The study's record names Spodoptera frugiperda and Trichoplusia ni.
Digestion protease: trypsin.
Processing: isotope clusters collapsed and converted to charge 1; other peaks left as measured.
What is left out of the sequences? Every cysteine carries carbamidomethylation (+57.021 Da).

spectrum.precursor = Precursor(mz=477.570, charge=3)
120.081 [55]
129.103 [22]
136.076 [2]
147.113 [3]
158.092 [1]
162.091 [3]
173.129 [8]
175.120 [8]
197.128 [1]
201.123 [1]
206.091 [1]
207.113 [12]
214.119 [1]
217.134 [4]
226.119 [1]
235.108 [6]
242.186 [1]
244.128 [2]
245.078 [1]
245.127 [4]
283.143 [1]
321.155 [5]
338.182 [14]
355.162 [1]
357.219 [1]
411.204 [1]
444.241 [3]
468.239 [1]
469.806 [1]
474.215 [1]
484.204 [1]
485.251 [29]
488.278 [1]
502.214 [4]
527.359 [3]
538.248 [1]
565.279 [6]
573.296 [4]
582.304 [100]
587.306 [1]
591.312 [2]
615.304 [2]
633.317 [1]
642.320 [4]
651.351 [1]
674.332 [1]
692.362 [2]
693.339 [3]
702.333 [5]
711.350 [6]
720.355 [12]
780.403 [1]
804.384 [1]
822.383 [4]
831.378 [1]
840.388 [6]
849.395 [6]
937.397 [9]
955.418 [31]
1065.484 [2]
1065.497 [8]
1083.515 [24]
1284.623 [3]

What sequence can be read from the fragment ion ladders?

A precursor at m/z 477.570 with charge 3+ means a neutral mass of 1429.688 Da.

Series: y; read from: C-terminus; start: water plus a proton (19.018):
y1 175.120: +156.102 = R
y2 338.182: +163.062 = Y
y3 485.251: +147.069 = F
y4 582.304: +97.053 = P
y5 711.350: +129.046 = E
y6 840.388: +129.038 = E
y7 955.418: +115.030 = D
y8 1083.515: +128.097 = K
MH+ exceeds the last y ion by 347.18, corresponding to a stretch that the mass alone does not identify

The b series is read from the N-terminus and starts from a proton (1.007):
b2 235.108: +234.101 = a gap, perhaps A + Y, or F + S, or H + P
b? 591.312: +356.204 = a stretch that the mass alone does not identify
b? 720.355: +129.043 = E
b? 849.395: +129.040 = E

From b 235.108, y 1083.515 and the neutral mass: 113.08 = L/I

These singly charged ions give only part of the sequence: <gap 234.101>LKDEEPFYR. Leu and Ile weigh the same, so both are written L.

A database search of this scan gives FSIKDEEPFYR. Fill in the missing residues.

234.101 = FS (calculated 234.100)
Calculated mass 1429.688 Da; observed 1429.688 Da.

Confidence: almost certain
Labelled peaks: 175.12 -> y1; 338.18 -> y2; 485.25 -> y3; 582.30 -> y4; 711.35 -> y5; 840.39 -> y6; 955.42 -> y7; 1083.52 -> y8; 642.32 -> y10²⁺; 235.11 -> b2; 591.31 -> b5; 720.36 -> b6; 849.40 -> b7; 158.09 -> y1-NH3; 321.16 -> y2-NH3; 565.28 -> y4-NH3; 283.14 -> y4-NH3²⁺; 693.34 -> y5-H2O; 822.38 -> y6-H2O; 937.40 -> y7-H2O; 1065.50 -> y8-H2O; 633.32 -> y10-H2O²⁺; 573.30 -> b5-H2O; 831.38 -> b7-H2O; 207.11 -> a2; 692.36 -> a6; 173.13 -> internal SI-CO; 201.12 -> internal SI; 217.13 -> internal PF-CO; 242.19 -> internal IK; 244.13 -> internal KD; 245.08 -> internal DE; 245.13 -> internal PF; 502.21 -> internal KDEE; 120.08 -> F immonium; 136.08 -> Y immonium